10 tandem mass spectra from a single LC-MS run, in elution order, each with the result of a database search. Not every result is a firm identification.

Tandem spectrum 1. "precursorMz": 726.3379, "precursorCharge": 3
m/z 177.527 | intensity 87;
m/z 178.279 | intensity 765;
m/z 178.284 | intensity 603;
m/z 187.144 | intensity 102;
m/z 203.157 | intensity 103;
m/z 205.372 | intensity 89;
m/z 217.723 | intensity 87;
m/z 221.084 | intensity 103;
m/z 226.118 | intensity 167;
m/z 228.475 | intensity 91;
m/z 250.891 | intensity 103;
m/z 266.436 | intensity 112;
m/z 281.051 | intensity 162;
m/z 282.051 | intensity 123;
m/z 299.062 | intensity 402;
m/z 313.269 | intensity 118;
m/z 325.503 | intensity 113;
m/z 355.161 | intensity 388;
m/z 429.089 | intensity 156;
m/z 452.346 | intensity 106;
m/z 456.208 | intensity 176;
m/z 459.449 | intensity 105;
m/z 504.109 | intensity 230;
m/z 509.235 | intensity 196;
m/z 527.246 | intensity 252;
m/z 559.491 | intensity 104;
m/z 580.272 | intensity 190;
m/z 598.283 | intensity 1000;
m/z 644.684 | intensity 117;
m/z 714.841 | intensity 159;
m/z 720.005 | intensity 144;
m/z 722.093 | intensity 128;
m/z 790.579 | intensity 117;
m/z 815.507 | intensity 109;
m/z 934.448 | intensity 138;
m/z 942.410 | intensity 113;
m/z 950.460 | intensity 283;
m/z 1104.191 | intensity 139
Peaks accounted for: none made
Hits: no peptide assigned

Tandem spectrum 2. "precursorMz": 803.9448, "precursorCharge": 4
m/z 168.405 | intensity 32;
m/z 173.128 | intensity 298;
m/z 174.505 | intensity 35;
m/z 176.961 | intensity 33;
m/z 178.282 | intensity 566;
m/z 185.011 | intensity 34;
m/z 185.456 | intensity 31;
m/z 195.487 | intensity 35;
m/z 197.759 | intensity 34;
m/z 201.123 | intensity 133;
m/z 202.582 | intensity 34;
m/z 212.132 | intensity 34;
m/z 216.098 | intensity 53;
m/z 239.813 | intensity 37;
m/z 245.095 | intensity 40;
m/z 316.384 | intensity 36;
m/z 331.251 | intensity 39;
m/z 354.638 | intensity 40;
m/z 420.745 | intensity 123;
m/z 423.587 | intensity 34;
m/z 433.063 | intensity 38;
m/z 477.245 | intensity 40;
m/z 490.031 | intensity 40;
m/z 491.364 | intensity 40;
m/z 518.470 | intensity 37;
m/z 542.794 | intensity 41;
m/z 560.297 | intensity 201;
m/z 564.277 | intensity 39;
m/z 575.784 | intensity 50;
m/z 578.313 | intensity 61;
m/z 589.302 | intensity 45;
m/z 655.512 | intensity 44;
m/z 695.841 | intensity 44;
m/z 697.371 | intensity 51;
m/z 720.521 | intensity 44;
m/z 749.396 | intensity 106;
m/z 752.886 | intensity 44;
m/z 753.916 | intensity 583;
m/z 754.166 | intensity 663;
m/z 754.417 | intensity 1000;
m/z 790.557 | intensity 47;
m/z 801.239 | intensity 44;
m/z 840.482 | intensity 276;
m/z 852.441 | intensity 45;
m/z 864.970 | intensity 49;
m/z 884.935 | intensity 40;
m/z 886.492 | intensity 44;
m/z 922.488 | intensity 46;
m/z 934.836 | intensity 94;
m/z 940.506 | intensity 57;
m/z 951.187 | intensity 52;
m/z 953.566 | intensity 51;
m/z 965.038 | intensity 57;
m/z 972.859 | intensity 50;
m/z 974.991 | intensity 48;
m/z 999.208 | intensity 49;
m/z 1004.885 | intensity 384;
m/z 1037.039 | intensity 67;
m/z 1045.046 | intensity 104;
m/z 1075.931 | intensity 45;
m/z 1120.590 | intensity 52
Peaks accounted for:
* 840.482 = y7
* 420.745 = y7(2+)
* 953.566 = y8
* 965.038 = y17(2+)
* 934.836 = y24(3+)
* 1004.885 = y26(3+)
* 753.916 = y26(4+)
* 201.123 = b2
* 173.128 = a2
* 754.166 = y26(4+)+i
* 754.417 = y26(4+)+2i
Hits: {"TVPLFELDRNVALNNLTSVYIPPIKEEK": "uncertain, 60%"}

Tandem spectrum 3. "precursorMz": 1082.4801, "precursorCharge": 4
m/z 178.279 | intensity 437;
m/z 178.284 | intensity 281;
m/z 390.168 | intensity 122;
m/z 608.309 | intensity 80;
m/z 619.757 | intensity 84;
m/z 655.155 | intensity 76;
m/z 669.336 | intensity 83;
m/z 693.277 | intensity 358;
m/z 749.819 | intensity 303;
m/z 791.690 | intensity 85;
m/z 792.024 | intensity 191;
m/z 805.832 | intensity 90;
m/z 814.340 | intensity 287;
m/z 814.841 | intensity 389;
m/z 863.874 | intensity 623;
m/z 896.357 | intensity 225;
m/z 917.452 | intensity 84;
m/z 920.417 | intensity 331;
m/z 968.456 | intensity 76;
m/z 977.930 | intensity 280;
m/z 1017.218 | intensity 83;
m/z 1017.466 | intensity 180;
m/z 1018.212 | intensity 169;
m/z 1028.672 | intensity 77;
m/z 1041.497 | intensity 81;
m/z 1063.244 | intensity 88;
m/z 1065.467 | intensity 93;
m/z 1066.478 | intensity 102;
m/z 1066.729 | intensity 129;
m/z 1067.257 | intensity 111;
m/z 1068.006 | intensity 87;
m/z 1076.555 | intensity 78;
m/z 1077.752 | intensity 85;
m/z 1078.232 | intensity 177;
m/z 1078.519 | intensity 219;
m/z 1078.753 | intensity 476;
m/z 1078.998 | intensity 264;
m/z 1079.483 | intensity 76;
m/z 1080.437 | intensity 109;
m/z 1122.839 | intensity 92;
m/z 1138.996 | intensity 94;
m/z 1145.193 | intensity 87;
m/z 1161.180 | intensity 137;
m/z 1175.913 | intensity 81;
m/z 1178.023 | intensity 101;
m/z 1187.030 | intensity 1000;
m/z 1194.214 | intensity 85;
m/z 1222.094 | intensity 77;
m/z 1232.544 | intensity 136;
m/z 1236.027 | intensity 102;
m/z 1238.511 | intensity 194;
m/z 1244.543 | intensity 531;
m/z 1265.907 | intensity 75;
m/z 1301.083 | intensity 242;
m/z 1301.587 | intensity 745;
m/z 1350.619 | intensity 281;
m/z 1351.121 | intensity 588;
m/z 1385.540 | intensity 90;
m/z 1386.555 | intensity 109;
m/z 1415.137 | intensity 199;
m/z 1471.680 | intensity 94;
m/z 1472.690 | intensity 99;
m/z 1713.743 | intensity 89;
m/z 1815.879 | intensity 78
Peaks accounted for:
* 968.456 = y8
* 1187.030 = y20(2+)
* 791.690 = y20(3+)
* 1244.543 = y21(2+)
* 1301.083 = y22(2+)
* 1350.619 = y23(2+)
* 1415.137 = y24(2+)
* 1471.680 = y25(2+)
* 896.357 = b8
* 1080.437 = b10
* 1238.511 = b12
* 619.757 = b12(2+)
* 1385.540 = b13
* 693.277 = b13(2+)
* 749.819 = b14(2+)
* 814.340 = b15(2+)
* 863.874 = b16(2+)
* 920.417 = b17(2+)
* 977.930 = b18(2+)
* 1065.467 = y18-17(2+)
* 1178.023 = y20-18(2+)
* 1236.027 = y21-17(2+)
* 805.832 = b15-17(2+)
* 1066.478 = precursor-64(4+)
* 1078.232 = precursor-17(4+)
* 390.168 = internal M[+15.9949]LE
* 792.024 = y20(3+)+i
* 814.841 = b15(2+)+i
* 1066.729 = precursor-64(4+)+i
* 1351.121 = y23(2+)+i
* 1386.555 = b13+i
Hits: {"MSSDFRGDPSSAM[+15.9949]LEVLDPEQNSSFSDHYIEETFDLSK": "probable, 90%"}
Backbone bonds with an ion: 10 of 37 | Protein match: Lon protease 1 (lon1, P37945)

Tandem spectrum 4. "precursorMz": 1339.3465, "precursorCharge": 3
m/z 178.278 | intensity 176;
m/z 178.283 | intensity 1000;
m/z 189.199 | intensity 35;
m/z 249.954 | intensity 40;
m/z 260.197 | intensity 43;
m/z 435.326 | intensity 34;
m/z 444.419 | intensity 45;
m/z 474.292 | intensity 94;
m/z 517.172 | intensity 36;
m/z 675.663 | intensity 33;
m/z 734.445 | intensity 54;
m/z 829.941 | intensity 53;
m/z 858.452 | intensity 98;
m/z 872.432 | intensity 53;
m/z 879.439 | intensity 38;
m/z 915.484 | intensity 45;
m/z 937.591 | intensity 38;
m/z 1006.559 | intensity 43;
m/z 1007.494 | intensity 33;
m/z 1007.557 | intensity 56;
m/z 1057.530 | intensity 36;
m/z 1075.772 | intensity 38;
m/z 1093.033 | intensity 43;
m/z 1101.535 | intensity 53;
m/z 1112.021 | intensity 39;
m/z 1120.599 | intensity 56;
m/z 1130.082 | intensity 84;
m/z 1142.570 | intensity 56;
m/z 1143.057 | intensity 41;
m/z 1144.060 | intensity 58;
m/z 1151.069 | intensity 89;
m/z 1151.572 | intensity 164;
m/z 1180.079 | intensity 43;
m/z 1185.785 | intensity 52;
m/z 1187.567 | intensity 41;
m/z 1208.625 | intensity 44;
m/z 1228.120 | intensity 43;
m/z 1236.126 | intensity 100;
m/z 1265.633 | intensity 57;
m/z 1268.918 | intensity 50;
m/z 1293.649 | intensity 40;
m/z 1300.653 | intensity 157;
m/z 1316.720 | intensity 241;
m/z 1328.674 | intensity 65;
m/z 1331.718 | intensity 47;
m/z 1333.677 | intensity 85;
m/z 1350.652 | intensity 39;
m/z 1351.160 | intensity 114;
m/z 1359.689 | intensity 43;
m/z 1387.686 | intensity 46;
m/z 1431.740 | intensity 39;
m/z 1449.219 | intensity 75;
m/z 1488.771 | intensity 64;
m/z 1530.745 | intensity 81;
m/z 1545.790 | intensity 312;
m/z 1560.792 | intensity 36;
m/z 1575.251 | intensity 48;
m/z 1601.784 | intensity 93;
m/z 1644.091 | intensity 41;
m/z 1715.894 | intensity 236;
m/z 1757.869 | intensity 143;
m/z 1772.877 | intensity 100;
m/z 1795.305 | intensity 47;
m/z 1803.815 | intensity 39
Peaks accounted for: none made
Hits: no peptide assigned

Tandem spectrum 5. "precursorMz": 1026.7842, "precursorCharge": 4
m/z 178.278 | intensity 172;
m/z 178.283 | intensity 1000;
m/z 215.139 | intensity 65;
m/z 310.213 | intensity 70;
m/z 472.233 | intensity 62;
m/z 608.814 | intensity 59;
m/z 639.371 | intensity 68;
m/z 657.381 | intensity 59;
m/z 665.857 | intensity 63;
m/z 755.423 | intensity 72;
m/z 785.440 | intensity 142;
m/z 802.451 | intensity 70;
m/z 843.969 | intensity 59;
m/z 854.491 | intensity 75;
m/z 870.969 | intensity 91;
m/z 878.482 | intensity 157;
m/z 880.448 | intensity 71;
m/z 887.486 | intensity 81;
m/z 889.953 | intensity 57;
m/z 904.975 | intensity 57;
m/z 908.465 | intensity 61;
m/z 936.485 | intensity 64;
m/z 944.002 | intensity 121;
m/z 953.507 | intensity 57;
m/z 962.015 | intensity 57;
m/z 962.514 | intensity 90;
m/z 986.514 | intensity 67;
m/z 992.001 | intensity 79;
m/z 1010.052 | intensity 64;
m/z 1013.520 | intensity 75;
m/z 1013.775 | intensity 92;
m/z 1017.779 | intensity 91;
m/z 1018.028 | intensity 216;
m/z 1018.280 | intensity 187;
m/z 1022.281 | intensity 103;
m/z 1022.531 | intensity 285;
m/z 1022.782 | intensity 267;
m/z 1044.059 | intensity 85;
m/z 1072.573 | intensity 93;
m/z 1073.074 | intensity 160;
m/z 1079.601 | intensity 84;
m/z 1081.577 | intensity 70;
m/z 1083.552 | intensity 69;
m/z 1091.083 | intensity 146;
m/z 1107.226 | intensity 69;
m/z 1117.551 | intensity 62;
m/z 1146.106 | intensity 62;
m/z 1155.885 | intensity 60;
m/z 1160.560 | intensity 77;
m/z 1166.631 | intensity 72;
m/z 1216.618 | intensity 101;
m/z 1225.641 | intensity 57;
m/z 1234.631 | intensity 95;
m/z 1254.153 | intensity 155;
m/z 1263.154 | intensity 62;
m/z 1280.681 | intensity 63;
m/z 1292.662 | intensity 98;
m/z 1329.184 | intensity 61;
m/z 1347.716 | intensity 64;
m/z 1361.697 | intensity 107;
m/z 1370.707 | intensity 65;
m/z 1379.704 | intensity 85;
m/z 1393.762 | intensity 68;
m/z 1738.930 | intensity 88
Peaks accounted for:
* 472.233 = y4
* 755.423 = y7
* 854.491 = y8
* 1079.601 = y10
* 1166.631 = y11
* 1280.681 = y12
* 1393.762 = y13
* 802.451 = y15(2+)
* 962.015 = y18(2+)
* 1107.226 = y33(3+)
* 215.139 = b2
* 657.381 = b6
* 785.440 = b7
* 986.514 = b10
* 1234.631 = b12
* 1347.716 = b13
* 843.969 = y16-18(2+)
* 887.486 = y17-18(2+)
* 953.507 = y18-17(2+)
* 1081.577 = y21-18(2+)
* 1263.154 = y25-17(2+)
* 310.213 = b3-18
* 639.371 = b6-18
* 1216.618 = b12-18
* 1022.281 = precursor-18(4+)
* 1022.531 = precursor-17(4+)
* 962.514 = y18(2+)+i
* 1022.782 = precursor-17(4+)+i
Hits: {"LTLSELQGGSFTITNGGTFGSLMSTPILNSPQVGILGMHK": "probable, 90%"}
Backbone bonds with an ion: 15 of 39 | Protein match: Dihydrolipoyllysine-residue succinyltransferase component of 2-oxoglutarate dehydrogenase complex (odhB, P16263)

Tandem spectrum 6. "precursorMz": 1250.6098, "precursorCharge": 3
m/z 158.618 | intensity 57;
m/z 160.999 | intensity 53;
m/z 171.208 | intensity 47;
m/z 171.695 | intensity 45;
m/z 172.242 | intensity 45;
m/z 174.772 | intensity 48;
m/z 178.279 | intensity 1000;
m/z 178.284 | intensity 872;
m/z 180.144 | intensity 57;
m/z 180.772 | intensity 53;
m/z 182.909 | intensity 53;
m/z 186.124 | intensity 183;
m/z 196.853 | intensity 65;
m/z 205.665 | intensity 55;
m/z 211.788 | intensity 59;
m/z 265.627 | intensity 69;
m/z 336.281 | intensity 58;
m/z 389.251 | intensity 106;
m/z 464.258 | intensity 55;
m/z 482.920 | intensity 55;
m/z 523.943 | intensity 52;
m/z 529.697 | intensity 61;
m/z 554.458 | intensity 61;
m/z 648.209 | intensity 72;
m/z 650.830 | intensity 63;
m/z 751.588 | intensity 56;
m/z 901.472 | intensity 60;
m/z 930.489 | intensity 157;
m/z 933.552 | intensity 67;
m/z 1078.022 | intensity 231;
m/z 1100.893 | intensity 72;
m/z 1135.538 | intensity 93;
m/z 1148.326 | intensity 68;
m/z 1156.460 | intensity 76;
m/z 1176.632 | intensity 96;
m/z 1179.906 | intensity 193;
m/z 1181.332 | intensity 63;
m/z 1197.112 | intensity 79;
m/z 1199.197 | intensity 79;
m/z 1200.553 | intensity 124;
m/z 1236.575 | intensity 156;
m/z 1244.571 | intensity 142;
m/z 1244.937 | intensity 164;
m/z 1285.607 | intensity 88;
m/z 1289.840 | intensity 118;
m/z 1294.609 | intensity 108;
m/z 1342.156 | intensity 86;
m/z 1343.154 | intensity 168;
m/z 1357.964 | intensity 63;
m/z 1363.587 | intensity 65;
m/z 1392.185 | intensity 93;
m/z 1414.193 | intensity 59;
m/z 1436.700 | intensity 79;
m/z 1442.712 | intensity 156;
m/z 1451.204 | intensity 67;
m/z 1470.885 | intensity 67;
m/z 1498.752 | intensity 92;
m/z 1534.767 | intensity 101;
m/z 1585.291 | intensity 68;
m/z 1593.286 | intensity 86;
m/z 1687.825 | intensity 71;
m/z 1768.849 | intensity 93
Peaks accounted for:
* 389.251 = y3
* 930.489 = y8
* 1176.632 = y10
* 1078.022 = y18(2+)
* 1135.538 = y19(2+)
* 1236.575 = y21(2+)
* 1392.185 = y24(2+)
* 1442.712 = y25(2+)
* 1534.767 = y27(2+)
* 1585.291 = y28(2+)
* 1768.849 = y31(2+)
* 186.124 = a2
* 1244.937 = precursor-17(3+)
Hits: {"NVYGM[+15.9949]TALTVIVAMDPNNSWDHQVFPIDTDTIR": "probable, 90%"}
Backbone bonds with an ion: 11 of 32 | Protein match: pyridoxal kinase (pdxK, A0A0C3H0P8)

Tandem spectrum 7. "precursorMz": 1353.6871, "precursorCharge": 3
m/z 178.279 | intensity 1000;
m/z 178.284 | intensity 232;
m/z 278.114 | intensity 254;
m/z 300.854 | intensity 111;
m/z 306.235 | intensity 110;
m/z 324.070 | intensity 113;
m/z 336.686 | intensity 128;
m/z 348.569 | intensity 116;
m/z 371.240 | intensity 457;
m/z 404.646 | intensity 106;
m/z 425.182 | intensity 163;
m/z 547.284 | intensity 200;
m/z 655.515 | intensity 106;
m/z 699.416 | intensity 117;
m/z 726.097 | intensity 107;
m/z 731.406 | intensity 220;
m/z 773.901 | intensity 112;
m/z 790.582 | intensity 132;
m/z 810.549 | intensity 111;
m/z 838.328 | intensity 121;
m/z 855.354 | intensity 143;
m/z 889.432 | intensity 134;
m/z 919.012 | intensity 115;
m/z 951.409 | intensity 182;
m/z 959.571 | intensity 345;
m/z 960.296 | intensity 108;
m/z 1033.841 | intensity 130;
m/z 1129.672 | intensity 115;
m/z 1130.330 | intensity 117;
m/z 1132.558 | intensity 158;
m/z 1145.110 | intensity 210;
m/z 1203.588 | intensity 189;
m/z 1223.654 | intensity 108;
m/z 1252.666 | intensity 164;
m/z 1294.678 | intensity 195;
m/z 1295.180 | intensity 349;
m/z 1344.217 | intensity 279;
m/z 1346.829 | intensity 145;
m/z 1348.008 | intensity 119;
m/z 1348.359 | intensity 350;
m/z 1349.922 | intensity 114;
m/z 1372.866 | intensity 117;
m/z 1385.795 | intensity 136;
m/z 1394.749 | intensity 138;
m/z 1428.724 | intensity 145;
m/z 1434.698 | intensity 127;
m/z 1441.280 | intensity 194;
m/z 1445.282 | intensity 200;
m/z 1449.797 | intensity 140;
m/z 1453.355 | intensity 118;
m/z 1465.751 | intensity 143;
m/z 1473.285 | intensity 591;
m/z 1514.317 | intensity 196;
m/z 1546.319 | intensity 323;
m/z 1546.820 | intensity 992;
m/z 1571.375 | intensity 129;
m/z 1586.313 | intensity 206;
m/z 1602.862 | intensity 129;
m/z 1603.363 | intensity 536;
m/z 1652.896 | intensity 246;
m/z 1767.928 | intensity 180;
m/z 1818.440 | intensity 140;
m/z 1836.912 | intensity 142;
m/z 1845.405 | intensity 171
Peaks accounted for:
* 371.240 = y3
* 699.416 = y6
* 959.571 = y8
* 1129.672 = y10
* 1294.678 = y24(2+)
* 1344.217 = y25(2+)
* 1546.319 = y29(2+)
* 1602.862 = y30(2+)
* 278.114 = b2
* 425.182 = b3
* 855.354 = b7
* 1514.317 = y29-64(2+)
* 838.328 = b7-17
* 951.409 = b8-17
* 1348.008 = precursor-17(3+)
* 1295.180 = y24(2+)+i
* 1546.820 = y29(2+)+i
Hits: {"YNFTDDVIFGTVVSGRPSEINGIETM[+15.9949]AGLFINTIPVR": "probable, 90%"}
Backbone bonds with an ion: 10 of 36 | Protein match: Surfactin synthase subunit 2 (srfAB, Q04747)

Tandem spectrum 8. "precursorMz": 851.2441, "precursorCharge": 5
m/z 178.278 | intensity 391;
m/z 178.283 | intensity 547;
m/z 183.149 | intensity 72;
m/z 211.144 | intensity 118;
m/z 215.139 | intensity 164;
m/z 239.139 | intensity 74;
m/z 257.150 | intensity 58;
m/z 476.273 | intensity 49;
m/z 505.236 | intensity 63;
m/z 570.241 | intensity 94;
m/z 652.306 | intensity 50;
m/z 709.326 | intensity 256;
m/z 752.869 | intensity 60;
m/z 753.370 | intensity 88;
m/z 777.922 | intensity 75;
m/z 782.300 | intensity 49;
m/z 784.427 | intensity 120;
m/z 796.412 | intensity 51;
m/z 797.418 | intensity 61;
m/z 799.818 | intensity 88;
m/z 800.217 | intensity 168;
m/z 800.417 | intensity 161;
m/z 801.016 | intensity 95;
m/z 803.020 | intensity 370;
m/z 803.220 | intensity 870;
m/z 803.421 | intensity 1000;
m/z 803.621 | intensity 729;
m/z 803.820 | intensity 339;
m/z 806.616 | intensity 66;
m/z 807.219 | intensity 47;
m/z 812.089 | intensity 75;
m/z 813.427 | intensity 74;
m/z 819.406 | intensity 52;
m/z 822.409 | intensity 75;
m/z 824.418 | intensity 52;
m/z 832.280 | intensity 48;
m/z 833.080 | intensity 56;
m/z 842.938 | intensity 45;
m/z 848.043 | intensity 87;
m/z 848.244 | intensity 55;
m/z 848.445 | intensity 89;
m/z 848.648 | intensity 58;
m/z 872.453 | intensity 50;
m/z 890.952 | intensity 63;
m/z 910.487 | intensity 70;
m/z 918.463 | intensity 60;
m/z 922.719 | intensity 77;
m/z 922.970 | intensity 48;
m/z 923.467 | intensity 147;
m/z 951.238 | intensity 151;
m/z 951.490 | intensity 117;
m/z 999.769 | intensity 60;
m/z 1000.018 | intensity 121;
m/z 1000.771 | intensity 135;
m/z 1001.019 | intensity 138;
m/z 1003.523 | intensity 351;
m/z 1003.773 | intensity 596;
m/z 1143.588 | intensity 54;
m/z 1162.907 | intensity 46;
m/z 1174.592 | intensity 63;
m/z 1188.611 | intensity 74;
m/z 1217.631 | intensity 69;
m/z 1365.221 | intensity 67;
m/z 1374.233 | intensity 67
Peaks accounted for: none made
Hits: no peptide assigned

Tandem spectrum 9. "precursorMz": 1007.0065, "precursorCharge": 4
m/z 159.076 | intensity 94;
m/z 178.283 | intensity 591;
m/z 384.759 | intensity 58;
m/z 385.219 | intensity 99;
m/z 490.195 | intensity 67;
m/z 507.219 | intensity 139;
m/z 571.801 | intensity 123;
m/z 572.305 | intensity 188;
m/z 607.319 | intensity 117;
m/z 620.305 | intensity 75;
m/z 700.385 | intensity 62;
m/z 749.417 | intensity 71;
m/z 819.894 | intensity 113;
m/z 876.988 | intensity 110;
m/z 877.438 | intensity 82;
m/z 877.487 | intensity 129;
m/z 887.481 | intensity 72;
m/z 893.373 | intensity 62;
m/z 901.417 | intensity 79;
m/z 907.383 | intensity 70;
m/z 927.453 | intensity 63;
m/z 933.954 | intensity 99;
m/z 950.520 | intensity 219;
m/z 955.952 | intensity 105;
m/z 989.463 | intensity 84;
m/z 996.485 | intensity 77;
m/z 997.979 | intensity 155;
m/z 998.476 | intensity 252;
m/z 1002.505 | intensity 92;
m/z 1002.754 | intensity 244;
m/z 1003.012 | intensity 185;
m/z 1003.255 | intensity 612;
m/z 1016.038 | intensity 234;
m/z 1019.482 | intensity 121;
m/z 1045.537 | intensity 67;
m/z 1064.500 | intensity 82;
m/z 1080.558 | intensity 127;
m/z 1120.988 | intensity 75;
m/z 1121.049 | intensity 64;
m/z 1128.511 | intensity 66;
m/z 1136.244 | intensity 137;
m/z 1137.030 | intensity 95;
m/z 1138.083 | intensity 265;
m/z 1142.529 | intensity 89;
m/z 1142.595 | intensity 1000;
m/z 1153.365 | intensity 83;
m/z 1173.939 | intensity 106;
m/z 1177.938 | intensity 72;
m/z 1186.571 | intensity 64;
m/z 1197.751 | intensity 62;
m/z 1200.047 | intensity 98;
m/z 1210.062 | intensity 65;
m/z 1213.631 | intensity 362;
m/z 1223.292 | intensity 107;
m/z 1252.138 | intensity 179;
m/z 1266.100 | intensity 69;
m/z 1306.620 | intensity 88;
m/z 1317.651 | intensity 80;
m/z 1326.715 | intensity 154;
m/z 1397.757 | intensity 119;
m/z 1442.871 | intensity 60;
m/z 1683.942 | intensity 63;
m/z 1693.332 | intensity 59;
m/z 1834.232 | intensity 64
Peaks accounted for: none made
Hits: unassigned

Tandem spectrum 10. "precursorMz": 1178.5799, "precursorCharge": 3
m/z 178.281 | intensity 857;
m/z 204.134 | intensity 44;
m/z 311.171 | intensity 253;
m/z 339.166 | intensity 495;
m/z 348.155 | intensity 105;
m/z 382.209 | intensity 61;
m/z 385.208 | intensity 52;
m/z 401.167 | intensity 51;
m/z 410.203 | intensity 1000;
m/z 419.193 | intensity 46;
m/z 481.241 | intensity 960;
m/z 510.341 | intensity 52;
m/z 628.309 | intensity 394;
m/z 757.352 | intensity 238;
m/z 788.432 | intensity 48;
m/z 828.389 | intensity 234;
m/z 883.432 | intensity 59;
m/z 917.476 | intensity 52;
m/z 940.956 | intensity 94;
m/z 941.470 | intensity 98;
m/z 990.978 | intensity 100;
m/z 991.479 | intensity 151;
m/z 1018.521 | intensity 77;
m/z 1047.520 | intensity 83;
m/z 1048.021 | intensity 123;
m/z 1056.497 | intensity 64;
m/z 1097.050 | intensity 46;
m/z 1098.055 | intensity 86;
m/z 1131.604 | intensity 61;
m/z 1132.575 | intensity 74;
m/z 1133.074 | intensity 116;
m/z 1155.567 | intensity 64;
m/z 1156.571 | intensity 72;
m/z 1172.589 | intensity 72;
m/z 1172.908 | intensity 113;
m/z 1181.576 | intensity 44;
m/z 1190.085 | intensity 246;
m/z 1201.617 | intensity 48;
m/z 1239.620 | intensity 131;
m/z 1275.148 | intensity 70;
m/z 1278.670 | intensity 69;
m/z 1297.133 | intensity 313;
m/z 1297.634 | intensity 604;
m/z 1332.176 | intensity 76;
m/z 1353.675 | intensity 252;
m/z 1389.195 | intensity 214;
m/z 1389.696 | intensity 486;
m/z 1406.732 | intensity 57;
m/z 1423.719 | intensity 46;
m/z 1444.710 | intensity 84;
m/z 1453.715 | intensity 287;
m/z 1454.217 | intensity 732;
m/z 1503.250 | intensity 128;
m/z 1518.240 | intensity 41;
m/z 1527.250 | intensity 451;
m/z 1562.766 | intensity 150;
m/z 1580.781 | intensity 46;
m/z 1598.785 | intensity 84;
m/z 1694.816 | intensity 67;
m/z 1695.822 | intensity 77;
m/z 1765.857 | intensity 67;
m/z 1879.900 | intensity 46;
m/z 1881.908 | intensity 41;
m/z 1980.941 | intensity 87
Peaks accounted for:
* 510.341 = y4
* 788.432 = y6
* 917.476 = y7
* 1018.521 = y8
* 1131.604 = y9
* 1278.670 = y10
* 1406.732 = y12
* 1580.781 = y13
* 1694.816 = y15
* 1765.857 = y16
* 883.432 = y16(2+)
* 1879.900 = y17
* 1980.941 = y18
* 990.978 = y18(2+)
* 1047.520 = y19(2+)
* 1097.050 = y20(2+)
* 1132.575 = y21(2+)
* 1190.085 = y22(2+)
* 1239.620 = y23(2+)
* 1297.133 = y24(2+)
* 1353.675 = y25(2+)
* 1389.195 = y26(2+)
* 1453.715 = y27(2+)
* 1527.250 = y28(2+)
* 1562.766 = y29(2+)
* 339.166 = b3
* 410.203 = b4
* 481.241 = b5
* 628.309 = b6
* 757.352 = b7
* 828.389 = b8
* 941.470 = b9
* 1056.497 = b10
* 1155.567 = b11
* 1389.696 = y12-17
* 1181.576 = y22-17(2+)
* 1444.710 = y27-18(2+)
* 1518.240 = y28-18(2+)
* 311.171 = a3
* 382.209 = a4
* 1172.908 = precursor-17(3+)
* 348.155 = internal AFE
* 385.208 = internal VDAV
* 401.167 = internal DVDA
* 419.193 = internal AAFE
* 991.479 = y18(2+)+i
* 1048.021 = y19(2+)+i
* 1133.074 = y21(2+)+i
* 1156.571 = b11+i
* 1297.634 = y24(2+)+i
* 1454.217 = y27(2+)+i
* 1695.822 = y15+i
Hits: {"[-17.0265]-QNIAAFEALDVDAVITNAGGC[+71.0371]GAFLTEYDHLLK": "probable, 90%"}
Protein match: Probable glycolate oxidase iron-sulfur subunit (glcF, P94534)

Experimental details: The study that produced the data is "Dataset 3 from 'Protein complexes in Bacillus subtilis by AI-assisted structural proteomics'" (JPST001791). The sample originates from Bacillus subtilis subsp. subtilis str. 168. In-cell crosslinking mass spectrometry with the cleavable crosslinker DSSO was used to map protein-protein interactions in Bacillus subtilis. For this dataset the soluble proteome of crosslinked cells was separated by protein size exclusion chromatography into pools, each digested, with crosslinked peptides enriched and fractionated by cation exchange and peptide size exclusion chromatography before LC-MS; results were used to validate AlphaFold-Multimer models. Cells crosslinked in suspension with DSSO, lysed; soluble proteome fractionated by protein SEC into pools; tryptic digestion; crosslinked peptides enriched by SCX and separated by peptide SEC; Orbitrap Fusion Lumos or Q Exactive HF LC-MS/MS. Sample details: strain: 168; material: cells, soluble proteome; treatment: in-cell crosslinking with DSSO; extract: crosslinked peptides enriched by cation exchange and size exclusion chromatography. Peptides were generated by digestion with trypsin. Instrument of acquisition: Orbitrap Fusion Lumos.